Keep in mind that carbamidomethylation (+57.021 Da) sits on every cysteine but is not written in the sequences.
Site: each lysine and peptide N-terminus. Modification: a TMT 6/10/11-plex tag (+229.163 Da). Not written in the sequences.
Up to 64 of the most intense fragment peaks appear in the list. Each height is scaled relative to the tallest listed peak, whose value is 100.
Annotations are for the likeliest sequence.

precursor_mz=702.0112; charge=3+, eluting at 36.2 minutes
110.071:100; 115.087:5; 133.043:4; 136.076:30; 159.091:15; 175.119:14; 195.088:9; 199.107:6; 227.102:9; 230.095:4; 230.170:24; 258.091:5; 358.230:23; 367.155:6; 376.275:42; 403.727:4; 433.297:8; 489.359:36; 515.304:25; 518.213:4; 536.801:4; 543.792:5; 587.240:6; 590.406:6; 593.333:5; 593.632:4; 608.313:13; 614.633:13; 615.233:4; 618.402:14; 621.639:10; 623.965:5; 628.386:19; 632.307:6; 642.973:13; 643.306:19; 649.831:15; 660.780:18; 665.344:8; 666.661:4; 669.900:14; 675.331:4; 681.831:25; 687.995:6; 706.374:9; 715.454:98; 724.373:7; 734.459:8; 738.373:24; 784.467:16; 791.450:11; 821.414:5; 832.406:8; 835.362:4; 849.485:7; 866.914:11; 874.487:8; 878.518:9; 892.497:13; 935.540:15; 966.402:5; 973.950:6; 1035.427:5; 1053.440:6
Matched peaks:
175.119 → y1 +R
784.467 → y8
632.307 → b4
136.076 → Y immonium
230.170 → cleaved tag
Leading candidate: SEEGYQPYDGPAALSLR plus a sodium ion in place of a proton (+21.982 Da), site not determined
ID confidence: tentative, 40%
Alternatives: none

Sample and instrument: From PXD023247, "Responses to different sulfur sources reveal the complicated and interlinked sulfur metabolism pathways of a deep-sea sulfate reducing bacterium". Origin (species): Oceanidesulfovibrio marinus. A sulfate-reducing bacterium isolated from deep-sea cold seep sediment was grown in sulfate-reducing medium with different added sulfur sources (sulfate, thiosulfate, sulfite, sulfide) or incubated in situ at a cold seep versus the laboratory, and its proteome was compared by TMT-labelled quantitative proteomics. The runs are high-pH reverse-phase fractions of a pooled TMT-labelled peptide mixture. Peptides were produced with trypsin as the protease. The peptide ions were fragmented by HCD; the mass spectrometer was Q Exactive Plus.